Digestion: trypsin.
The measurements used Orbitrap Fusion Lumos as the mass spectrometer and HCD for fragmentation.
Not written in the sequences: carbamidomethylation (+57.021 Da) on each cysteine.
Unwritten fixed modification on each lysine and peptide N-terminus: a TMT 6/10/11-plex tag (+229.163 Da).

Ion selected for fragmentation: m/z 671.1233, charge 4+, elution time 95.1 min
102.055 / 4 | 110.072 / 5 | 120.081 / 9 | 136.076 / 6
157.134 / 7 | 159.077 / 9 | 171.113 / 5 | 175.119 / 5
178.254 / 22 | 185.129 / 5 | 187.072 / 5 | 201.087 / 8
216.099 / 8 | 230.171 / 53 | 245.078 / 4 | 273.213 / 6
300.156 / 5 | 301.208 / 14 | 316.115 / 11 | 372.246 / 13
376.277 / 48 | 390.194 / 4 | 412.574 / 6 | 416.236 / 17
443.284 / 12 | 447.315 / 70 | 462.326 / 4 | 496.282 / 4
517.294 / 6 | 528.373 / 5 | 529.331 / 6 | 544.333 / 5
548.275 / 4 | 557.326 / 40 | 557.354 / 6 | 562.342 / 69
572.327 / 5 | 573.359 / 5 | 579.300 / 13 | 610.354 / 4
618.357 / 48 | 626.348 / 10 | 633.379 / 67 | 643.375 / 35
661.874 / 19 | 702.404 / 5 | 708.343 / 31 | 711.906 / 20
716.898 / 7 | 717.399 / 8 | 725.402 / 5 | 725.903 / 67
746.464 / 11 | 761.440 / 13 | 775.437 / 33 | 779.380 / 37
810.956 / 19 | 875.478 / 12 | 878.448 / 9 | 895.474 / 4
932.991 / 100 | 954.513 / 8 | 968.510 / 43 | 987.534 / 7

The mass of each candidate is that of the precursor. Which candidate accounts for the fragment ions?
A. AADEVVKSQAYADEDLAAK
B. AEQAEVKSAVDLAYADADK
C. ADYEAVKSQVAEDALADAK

ADYEAVKSQVAEDALADAK, option C.

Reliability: 99%
Fragment matches: 102.055 E immonium, 136.076 Y immonium, 157.134 internal AL-CO, 159.077 internal DA-CO, 171.113 internal AV, 185.129 internal AL, 187.072 internal DA, 201.087 internal EA, 216.099 internal SQ, 230.171 intact tag, 245.078 internal ED, 273.213 a1, 300.156 internal EAV, 301.208 b1, 316.115 internal AED, 376.277 y1, 416.236 b2, 447.315 y2, 528.373 internal AVK, 544.333 y3-H2O, 562.342 y3, 573.359 internal KSQ, 579.300 b3, 618.357 b7++, 633.379 y4, 661.874 b8++, 708.343 b4, 716.898 b9-H2O++, 717.399 b9-H2O++ iso1, 725.903 b9++, 746.464 y5, 775.437 b10++, 779.380 b5, 810.956 b11++, 875.478 b12++, 878.448 b6, 932.991 b13++, 968.510 b14++